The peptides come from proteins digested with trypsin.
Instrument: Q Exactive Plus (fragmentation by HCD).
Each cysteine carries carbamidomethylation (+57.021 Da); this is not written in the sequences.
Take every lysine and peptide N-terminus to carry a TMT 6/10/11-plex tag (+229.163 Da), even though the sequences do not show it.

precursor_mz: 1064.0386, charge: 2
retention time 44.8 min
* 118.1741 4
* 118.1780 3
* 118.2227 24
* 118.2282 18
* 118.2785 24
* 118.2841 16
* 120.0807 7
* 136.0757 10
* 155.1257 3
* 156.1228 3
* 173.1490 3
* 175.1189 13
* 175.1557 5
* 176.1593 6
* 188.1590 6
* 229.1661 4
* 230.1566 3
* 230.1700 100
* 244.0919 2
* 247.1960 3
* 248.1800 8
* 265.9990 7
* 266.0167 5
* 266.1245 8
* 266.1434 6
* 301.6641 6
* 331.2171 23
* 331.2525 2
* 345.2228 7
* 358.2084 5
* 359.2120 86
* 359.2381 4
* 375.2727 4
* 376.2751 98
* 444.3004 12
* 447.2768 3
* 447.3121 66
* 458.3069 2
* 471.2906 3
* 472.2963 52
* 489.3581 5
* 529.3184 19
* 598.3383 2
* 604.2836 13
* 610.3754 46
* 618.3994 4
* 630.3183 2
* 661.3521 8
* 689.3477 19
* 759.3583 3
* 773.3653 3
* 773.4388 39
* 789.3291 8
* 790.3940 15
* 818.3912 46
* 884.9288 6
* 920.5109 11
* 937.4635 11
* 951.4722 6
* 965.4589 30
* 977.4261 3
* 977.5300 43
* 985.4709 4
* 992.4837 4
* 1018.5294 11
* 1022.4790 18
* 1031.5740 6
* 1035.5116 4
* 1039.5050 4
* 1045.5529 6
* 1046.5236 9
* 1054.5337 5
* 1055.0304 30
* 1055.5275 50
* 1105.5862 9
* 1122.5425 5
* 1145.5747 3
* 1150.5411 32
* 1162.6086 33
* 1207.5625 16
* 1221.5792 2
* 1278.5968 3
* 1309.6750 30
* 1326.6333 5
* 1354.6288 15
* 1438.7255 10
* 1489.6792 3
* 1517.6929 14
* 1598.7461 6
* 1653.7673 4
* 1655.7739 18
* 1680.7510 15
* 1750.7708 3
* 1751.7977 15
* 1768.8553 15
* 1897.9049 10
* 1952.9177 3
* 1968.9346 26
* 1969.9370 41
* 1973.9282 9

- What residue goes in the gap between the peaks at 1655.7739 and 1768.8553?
  The two peaks differ by 113.0814; this matches leucine or isoleucine (L/I), residue mass 113.0841.

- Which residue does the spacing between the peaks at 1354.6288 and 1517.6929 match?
  They sit 163.0641 apart, and that matches tyrosine (Y) (residue mass 163.0633).

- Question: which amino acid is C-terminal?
  It is lysine (K).

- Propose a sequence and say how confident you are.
  ELGCEFGQGFYYAK - 99%

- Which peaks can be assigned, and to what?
  120.0807 immonium F; 136.0757 immonium Y; 230.1700 cleaved tag; 331.2171 a_1; 359.2120 b_1; 376.2751 y_1; 444.3004 a_2; 447.3121 y_2; 472.2963 b_2; 529.3184 b_3; 610.3754 y_3; 661.3521 a_4; 689.3477 b_4; 773.4388 y_4; 790.3940 a_5; 818.3912 b_5; 884.9288 y_13++; 920.5109 y_5; 937.4635 a_6; 965.4589 b_6; 977.5300 y_6; 1022.4790 b_7; 1055.0304 precursor-H2O++; 1055.5275 precursor-NH3++; 1105.5862 y_7; 1122.5425 a_8; 1145.5747 y_8-NH3; 1150.5411 b_8; 1162.6086 y_8; 1207.5625 b_9; 1309.6750 y_9; 1326.6333 a_10; 1354.6288 b_10; 1438.7255 y_10; 1517.6929 b_11; 1598.7461 y_11; 1655.7739 y_12; 1680.7510 b_12; 1751.7977 b_13; 1768.8553 y_13

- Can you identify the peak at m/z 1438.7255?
  m/z 1438.7255 represents y_10, namely the last 10 residues (EFGQGFYYAK), charge 1+.

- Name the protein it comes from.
  EAL domain-containing protein (E8L03_16040, A0ABX6NKX1), residues 886 to 899 (shared; other genes: 1).